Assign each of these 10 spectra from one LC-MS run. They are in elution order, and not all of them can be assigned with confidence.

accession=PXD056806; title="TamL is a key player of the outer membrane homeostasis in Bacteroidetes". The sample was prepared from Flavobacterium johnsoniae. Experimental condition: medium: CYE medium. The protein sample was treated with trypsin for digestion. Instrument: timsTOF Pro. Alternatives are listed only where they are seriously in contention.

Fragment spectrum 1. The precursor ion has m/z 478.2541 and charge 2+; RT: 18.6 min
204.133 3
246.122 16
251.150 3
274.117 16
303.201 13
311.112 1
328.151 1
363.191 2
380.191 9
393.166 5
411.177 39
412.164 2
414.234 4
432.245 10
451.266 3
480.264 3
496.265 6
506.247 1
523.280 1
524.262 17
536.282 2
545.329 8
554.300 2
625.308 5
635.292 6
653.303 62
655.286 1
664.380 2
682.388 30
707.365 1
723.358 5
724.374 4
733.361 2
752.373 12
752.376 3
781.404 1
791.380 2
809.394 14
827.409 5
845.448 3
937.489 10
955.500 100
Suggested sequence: unknown

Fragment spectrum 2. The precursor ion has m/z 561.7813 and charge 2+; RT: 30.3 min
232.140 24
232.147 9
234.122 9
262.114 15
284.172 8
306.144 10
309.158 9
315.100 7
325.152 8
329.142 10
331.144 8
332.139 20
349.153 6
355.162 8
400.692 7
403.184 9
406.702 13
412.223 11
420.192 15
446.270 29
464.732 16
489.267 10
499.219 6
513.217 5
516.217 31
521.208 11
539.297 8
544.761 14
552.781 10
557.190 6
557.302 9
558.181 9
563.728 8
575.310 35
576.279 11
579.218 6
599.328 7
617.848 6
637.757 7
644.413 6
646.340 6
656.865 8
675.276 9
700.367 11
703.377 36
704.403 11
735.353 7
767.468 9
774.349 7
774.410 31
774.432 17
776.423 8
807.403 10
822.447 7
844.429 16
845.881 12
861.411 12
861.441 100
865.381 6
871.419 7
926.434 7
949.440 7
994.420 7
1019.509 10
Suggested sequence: NFSAQETLGR
Probability correct: 99%
Close rivals: -
Elemental formula: C47H75N15O17; Organism: Flavobacterium johnsoniae; Peptide ends: one end was not made by the enzyme; Residues whose order the peaks leave open: N1-F2, T7-L8, G9-R10
Fragment assignments: 232.14 -> y2, 234.12 -> a2, 262.11 -> b2, 306.14 -> FSA internal, 331.14 -> b3-H2O, 349.15 -> b3, 420.19 -> b4, 446.27 -> y4, 552.78 -> precursor-H2O 2+, 557.30 -> y5-H2O, 575.31 -> y5, 703.38 -> y6, 774.41 -> y7, 844.43 -> y8-NH3, 861.44 -> y8

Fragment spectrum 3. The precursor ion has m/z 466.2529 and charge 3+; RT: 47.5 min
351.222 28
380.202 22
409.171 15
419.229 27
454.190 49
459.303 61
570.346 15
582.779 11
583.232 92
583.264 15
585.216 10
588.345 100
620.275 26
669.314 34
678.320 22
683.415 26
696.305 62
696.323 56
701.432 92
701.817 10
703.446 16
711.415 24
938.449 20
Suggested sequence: QID(-h2o)DEIIEVGKR
Probability correct: 15%
Close rivals: QIDD(-h2o)EIIEVGKR 15%; QIDDE(-h2o)IIEVGKR 10%
These differ only in where the modification sits.
Fragment assignments, taking the likeliest candidate: 351.22 -> y6 2+, 454.19 -> b4, 459.30 -> y4, 570.35 -> y5-H2O, 583.23 -> b5, 588.35 -> y5, 678.32 -> b6-H2O, 683.42 -> y6-H2O, 696.32 -> b6, 701.43 -> y6, 938.45 -> b8

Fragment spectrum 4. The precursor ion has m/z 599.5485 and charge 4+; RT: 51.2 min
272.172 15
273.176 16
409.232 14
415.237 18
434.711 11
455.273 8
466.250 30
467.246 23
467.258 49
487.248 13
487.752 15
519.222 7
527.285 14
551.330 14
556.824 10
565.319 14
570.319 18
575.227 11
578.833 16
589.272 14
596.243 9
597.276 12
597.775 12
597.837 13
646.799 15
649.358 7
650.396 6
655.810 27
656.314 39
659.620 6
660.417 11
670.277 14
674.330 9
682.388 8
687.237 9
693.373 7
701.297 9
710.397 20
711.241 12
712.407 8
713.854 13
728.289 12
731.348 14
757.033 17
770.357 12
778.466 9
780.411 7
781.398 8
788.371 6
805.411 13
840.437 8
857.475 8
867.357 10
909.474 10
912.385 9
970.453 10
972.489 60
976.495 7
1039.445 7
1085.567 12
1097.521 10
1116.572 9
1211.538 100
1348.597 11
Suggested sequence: LANRPSAFDLVDSN(deam)GGNTVGHPR
Probability correct: 80%
Close rivals: LANRPSAFDLVDSNGGN(deam)TVGHPR 15%
These differ only in where the modification sits.
Organism: Flavobacterium johnsoniae
Fragment assignments, taking the likeliest candidate: 272.17 -> y2, 409.23 -> y3, 455.27 -> b4, 466.25 -> y4, 565.32 -> y5, 597.28 -> y12-H2O 2+, 597.78 -> y12-H2O 2+ 13C, 646.80 -> y13-H2O 2+, 655.81 -> y13 2+, 656.31 -> y13 2+ 13C, 693.37 -> b7-NH3, 710.40 -> b7, 780.41 -> y7, 840.44 -> b8-NH3, 857.48 -> b8, 972.49 -> b9, 1085.57 -> b10, 1097.52 -> y21-NH3 2+, 1211.54 -> y12

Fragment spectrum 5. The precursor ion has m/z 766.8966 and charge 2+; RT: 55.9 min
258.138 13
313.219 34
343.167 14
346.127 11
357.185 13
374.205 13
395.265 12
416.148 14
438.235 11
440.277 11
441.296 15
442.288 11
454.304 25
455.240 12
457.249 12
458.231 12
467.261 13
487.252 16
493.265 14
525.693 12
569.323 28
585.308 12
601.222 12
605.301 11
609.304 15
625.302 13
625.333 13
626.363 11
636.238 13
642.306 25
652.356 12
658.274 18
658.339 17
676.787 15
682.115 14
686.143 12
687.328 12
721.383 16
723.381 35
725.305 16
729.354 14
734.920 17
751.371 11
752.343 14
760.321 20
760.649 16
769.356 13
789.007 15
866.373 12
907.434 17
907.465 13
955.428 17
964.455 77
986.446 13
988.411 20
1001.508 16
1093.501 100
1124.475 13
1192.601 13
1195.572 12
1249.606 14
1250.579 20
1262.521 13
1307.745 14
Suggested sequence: GILGVEGGELN(deam)STASK
Probability correct: 80%
Close rivals: -
Fragment assignments: 493.27 -> y5, 569.32 -> b6, 625.30 -> y13 2+, 721.38 -> y7, 907.43 -> y9, 964.46 -> y10, 1093.50 -> y11, 1249.61 -> y13

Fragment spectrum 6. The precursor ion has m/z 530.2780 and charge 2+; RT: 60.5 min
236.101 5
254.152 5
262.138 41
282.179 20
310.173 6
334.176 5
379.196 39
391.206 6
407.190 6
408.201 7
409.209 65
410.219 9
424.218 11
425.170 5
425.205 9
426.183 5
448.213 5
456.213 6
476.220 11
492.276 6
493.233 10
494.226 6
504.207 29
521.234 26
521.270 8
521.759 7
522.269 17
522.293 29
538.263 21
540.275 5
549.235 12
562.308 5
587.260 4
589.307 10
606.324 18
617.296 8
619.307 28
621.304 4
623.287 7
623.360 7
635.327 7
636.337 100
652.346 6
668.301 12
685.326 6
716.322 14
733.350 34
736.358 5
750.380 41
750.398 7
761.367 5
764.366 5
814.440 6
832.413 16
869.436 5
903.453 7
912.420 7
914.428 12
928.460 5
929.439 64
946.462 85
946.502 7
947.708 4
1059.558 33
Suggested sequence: LNVN(-nh3)NLFDK
Probability correct: 35%
Close rivals: LN(-nh3)VNNLFDK 30%
These differ only in where the modification sits.
Fragment assignments, taking the likeliest candidate: 262.14 -> y2, 310.17 -> b3-NH3, 407.19 -> b4-NH3, 408.20 -> y7-NH3 2+, 409.21 -> y3, 424.22 -> b4, 521.23 -> b5-NH3, 521.27 -> precursor-H2O 2+, 521.76 -> precursor-NH3 2+, 522.29 -> y4, 538.26 -> b5, 619.31 -> y5-NH3, 636.34 -> y5, 716.32 -> y6-NH3, 733.35 -> y6, 832.41 -> y7, 928.46 -> y8-H2O, 929.44 -> y8-NH3, 946.46 -> y8

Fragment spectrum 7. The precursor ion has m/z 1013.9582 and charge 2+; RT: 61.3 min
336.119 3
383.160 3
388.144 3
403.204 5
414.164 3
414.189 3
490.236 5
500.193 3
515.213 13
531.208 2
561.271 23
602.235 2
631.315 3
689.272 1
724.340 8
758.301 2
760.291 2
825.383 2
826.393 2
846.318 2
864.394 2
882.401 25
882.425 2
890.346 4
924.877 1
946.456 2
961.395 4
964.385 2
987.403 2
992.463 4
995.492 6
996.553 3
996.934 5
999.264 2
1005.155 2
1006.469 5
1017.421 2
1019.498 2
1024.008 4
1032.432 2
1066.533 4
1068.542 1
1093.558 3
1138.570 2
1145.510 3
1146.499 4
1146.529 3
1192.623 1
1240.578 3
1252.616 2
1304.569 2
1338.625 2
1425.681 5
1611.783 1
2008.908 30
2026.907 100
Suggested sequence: ADDNVSSSNAALGTYASNNR
Probability correct: 99%
Close rivals: -
Elemental formula: C80H127N27O35; Organism: Flavobacterium johnsoniae; Peptide ends: one end was not made by the enzyme; Residues whose order the peaks leave open: A1-N4, S8-N9, N18-R20
Fragment assignments: 403.20 -> y3, 490.24 -> y4, 515.21 -> b5, 561.27 -> y5, 602.24 -> b6, 689.27 -> b7, 724.34 -> y6, 758.30 -> b8-H2O, 825.38 -> y7, 864.39 -> y8-H2O, 882.40 -> y8, 890.35 -> b9, 961.40 -> b10, 995.49 -> y9, 1032.43 -> b11, 1066.53 -> y10, 1145.51 -> b12, 1338.63 -> y13, 1425.68 -> y14, 1611.78 -> y16, 2026.91 -> precursor

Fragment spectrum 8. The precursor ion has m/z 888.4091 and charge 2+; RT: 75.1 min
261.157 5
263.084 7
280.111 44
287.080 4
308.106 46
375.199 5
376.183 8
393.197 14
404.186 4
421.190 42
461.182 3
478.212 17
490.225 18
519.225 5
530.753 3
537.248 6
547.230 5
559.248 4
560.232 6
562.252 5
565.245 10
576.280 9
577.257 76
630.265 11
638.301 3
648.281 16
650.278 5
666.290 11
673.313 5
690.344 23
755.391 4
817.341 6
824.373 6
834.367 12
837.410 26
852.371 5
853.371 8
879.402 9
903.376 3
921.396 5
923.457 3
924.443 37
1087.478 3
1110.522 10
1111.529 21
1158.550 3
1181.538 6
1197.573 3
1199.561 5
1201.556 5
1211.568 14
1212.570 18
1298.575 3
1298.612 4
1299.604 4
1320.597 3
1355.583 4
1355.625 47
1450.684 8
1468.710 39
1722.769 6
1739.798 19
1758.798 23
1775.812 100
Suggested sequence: C(cam)FIGSTWSFISNN(deam)NK
Probability correct: 70%
Close rivals: C(cam)FIGSTWSFISN(deam)NNK 20%; C(cam)FIGSTWSFISNNN(deam)K 10%
These differ only in where the modification sits.
Organism: Flavobacterium johnsoniae
Fragment assignments, taking the likeliest candidate: 261.16 -> y2, 280.11 -> a2, 308.11 -> b2, 376.18 -> y3, 393.20 -> a3, 421.19 -> b3, 478.21 -> b4, 490.23 -> y4, 537.25 -> a5, 547.23 -> b5-H2O, 559.25 -> y5-H2O, 560.23 -> y5-NH3, 565.25 -> b5, 577.26 -> y5, 638.30 -> a6, 648.28 -> b6-H2O, 666.29 -> b6, 673.31 -> y6-NH3, 690.34 -> y6, 824.37 -> a7, 834.37 -> b7-H2O, 837.41 -> y7, 852.37 -> b7, 879.40 -> precursor-H2O 2+, 921.40 -> b8-H2O, 924.44 -> y8, 1110.52 -> y9, 1181.54 -> b10-H2O, 1199.56 -> b10, 1211.57 -> y10, 1212.57 -> y10 13C, 1298.61 -> y11, 1299.60 -> y11 13C, 1355.63 -> y12, 1450.68 -> y13-H2O, 1468.71 -> y13, 1775.81 -> precursor

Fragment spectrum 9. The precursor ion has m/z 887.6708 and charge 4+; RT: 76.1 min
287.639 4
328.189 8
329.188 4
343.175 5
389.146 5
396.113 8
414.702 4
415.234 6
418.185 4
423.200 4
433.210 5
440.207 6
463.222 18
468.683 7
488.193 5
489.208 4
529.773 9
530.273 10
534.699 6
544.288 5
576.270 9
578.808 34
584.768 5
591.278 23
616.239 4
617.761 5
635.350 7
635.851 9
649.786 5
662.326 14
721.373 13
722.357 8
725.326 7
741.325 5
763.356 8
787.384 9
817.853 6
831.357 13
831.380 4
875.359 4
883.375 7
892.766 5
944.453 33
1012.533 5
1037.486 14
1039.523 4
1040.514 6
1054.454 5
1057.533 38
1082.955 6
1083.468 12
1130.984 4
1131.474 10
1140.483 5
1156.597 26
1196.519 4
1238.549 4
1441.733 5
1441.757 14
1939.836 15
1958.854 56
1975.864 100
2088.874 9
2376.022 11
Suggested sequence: AIGQSNEMLIVIDGMPINN(deam)GNNTNDGTTAQSSGGR
Probability correct: 45%
Close rivals: AIGQSNEMLIVIDGMPINNGNN(deam)TNDGTTAQSSGGR 10%; AIGQSNEMLIVIDGMPINNGNNTN(deam)DGTTAQSSGGR 10%; AIGQSNEMLIVIDGMPINNGN(deam)NTNDGTTAQSSGGR 10%
These differ only in where the modification sits.
Fragment assignments, taking the likeliest candidate: 440.21 -> b5-NH3, 463.22 -> y5, 591.28 -> y6, 617.76 -> y13-NH3 2+, 662.33 -> y7, 763.36 -> y8, 831.36 -> b8, 883.38 -> y18 2+, 944.45 -> b9, 1039.52 -> b10-H2O, 1040.51 -> b10-NH3, 1057.53 -> b10, 1130.98 -> y23-H2O 2+, 1131.47 -> y23-NH3 2+, 1156.60 -> b11, 1196.52 -> y24 2+, 1441.73 -> b14, 1958.85 -> y20-NH3, 1975.86 -> y20, 2088.87 -> y21-H2O

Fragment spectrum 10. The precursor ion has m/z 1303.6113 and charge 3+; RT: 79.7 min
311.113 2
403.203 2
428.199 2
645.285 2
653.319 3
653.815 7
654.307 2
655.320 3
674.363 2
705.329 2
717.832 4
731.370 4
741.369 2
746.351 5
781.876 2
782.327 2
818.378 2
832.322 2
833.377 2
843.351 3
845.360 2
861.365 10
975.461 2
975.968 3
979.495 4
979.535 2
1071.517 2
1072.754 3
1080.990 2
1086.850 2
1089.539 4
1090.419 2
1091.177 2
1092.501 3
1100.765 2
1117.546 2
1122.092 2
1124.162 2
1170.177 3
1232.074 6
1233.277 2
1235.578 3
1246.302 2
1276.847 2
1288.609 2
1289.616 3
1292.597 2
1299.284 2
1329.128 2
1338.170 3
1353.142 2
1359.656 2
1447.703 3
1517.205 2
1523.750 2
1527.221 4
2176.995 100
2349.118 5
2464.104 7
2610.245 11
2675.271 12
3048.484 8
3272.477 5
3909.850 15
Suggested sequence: GNSSVSNSQPLYVIDGIPMLNSGSGQPN(deam)DTFGSLAGGNR
Probability correct: 40%
Close rivals: GNSSVSNSQPLYVIDGIPMLNSGSGQ(deam)PNDTFGSLAGGNR 30%
These differ only in where the modification sits.
Fragment assignments, taking the likeliest candidate: 403.20 -> y4, 645.29 -> y13-NH3 2+, 653.82 -> y13 2+, 674.36 -> y7, 717.83 -> y14 2+, 731.37 -> y8, 746.35 -> y15 2+, 818.38 -> y17 2+, 833.38 -> a9, 843.35 -> b9-H2O, 861.37 -> b9, 975.46 -> y20 2+, 975.97 -> y20 2+ 13C, 979.50 -> y10, 1071.52 -> b11, 1080.99 -> y22-NH3 2+, 1232.07 -> y25 2+, 1288.61 -> y26 2+, 1329.13 -> y27-H2O 2+, 2675.27 -> y27, 3048.48 -> y30